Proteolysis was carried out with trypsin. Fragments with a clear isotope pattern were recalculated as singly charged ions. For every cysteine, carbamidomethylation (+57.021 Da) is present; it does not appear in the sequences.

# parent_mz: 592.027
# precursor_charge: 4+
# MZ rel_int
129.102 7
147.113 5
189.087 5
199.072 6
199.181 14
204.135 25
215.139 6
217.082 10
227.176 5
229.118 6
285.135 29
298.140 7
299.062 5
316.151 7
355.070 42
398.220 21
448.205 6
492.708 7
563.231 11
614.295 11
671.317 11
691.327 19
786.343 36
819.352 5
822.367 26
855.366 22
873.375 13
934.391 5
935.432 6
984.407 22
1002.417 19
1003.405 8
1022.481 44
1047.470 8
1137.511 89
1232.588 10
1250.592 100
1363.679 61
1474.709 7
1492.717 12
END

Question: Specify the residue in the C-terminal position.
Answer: K, lysine.

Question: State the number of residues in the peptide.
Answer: Length: 21 residues.

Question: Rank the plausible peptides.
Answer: FHLTDGDSEIIDSLMKDEDGK
ID confidence: near certain, 98%
Lower-ranked matches: none

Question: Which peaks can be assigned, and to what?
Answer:
129.10  y1-H2O
147.11  y1
189.09  internal TD-CO
199.07  internal TD-H2O
199.18  internal II-CO
204.14  y2
215.14  internal LT
217.08  internal TD
227.18  internal II
229.12  internal ID
285.14  b2
298.14  internal IDS-H2O
316.15  internal IDS
398.22  b3
448.21  y4
492.71  b9-H2O 2+
563.23  y5
614.30  b5
671.32  b6
691.33  y6
786.34  b7
822.37  y7
855.37  b8-H2O
873.38  b8
984.41  b9-H2O
1002.42  b9
1022.48  y9
1137.51  y10
1232.59  y11-H2O
1250.59  y11
1363.68  y12
1474.71  y13-H2O
1492.72  y13

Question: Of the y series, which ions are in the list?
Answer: y1, y2, y4, y5, y6, y7, y9, y10, y11, y12 and y13.